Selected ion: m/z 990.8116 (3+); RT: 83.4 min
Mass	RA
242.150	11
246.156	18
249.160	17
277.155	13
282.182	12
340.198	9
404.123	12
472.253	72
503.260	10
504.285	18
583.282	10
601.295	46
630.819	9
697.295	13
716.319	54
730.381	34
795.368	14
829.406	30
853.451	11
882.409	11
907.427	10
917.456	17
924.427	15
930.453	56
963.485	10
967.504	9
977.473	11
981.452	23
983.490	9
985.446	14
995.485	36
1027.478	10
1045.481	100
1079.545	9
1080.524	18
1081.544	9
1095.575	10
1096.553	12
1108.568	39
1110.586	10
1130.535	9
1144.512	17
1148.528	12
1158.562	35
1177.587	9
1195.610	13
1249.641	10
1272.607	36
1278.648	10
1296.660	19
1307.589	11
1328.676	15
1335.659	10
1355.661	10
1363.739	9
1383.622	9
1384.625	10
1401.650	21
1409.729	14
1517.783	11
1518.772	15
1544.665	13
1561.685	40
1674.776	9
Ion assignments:
* 1045.48 = y9+
* 472.25 = y4+
* 930.45 = y8+
* 716.32 = y6+
* 601.30 = y5+
* 1561.69 = y13+
* 1108.57 = b9+
* 995.49 = b8+
* 1272.61 = y11+
* 1158.56 = y10+
* 829.41 = y7+
* 1401.65 = y12+
* 1296.66 = b11+
* 246.16 = y2+
* 1409.73 = b12+
* 795.37 = b6+
* 1544.67 = y13-NH3+
* 1195.61 = b10+
* 404.12 = C[Carbamidomethyl]EN internal
* 882.41 = b7+
* 977.47 = b8-H2O+
* 1384.63 = y12-NH3+
* 583.28 = y5-H2O+
* 1027.48 = y9-H2O+
* 1278.65 = b11-H2O+
* 1355.66 = y23++
* 503.26 = b4+
* 1674.78 = y14+
* 1177.59 = b10-H2O+
* 340.20 = PNK internal
* 1383.62 = y12-H2O+
Call: YPNKYESIISTLC[Carbamidomethyl]ENLDTLDEPEAR
ID confidence: 90%
Modified residues: carbamidomethylation on C13; Chemical formula: C128H200N32O47S; Monoisotopic mass: 2969.3964 Da; Share of listed intensity explained: 64%; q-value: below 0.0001

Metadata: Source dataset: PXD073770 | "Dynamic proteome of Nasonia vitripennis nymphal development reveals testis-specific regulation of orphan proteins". Species of origin: Nasonia vitripennis. Protease for the digest: trypsin. The data come from Q Exactive HF.